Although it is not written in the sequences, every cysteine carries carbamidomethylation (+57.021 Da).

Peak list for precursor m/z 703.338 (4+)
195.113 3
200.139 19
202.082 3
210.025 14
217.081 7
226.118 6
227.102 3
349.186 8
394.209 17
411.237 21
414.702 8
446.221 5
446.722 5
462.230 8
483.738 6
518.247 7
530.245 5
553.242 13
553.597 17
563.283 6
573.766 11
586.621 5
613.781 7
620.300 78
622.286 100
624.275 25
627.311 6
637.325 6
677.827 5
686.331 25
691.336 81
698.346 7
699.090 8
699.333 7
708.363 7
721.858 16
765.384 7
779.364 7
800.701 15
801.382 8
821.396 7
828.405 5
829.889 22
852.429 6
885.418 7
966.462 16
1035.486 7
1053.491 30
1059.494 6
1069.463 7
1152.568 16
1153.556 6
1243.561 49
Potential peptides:
1. KGPQPEAGSGGSVTDAKPSSSGHAGTTADR (confidence 99%)
Molecular formula: C113H184N38O46 | Calculated mass: 2809.3227 Da | Explained intensity: 87% | Order not fixed by the main ion series: K1-Q4, P5-E6, T27-R30
Fragment matches: 462.230 = y4; 563.283 = y5 +T; 620.300 = y6 +G; 691.336 = y7 +A; 828.405 = y8 +H; 414.702 = y8(2+); 885.418 = y9 +G; 1059.494 = y11 +SS; 530.245 = y11(2+); 573.766 = y12(2+) +S; 1243.561 = y13 +P; 622.286 = y13(2+); 686.331 = y14(2+) +K; 721.858 = y15(2+) +A; 779.364 = y16(2+) +D; 829.889 = y17(2+) +T; 553.597 = y17(3+); 586.621 = y18(3+) +V; 800.701 = y26(3+); 411.237 = b4; 637.325 = b6 +PE; 708.363 = b7 +A; 765.384 = b8 +G; 852.429 = b9 +S; 966.462 = b11 +GG; 483.738 = b11(2+); 1053.491 = b12 +S; 1152.568 = b13 +V; 627.311 = b14(2+) +T; 613.781 = y13-NH3(2+); 677.827 = y14-NH3(2+); 394.209 = b4-NH3; 446.221 = b10-H2O(2+); 1035.486 = b12-H2O; 518.247 = b12-H2O(2+); 699.090 = p-NH3(4+); 200.139 = internal AK; 202.082 = internal GSG; 217.081 = internal TD; 226.118 = internal PQ; 227.102 = internal PE; 446.722 = b10-H2O(2+) M+1

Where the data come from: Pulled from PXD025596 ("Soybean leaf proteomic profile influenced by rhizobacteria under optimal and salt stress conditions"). The origin of the sample is Glycine max. Conditions of this sample: material: leaf; setting: growth chamber, vermiculite; time: 28 days after planting. Digestion enzyme: trypsin. MS used: Q Exactive HF.